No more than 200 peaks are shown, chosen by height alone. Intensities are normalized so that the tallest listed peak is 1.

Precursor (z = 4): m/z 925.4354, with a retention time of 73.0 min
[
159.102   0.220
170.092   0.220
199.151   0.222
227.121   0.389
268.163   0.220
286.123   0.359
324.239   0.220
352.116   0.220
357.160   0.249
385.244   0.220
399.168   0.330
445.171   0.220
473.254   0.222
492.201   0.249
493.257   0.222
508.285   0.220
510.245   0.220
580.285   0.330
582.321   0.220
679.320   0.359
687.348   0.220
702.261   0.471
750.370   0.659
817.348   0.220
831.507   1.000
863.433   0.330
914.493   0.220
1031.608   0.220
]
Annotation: internal-M[Oxidation]AEP (445.171), y4 (508.285), b7 (679.320), y7 (831.507), b9 (863.433), y9 (1031.608)
Proposed sequence: DGLNHAAAIWNPEGDMGDVEIWEM[Oxidation]AEPLLYLGR
How sure: 0.45
Other contenders: DGLNHAAAIWNPEGDM[Oxidation]GDVEIWEMAEPLLYLGR [0.15]
These differ only in where the modification sits.

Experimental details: The protease here was trypsin.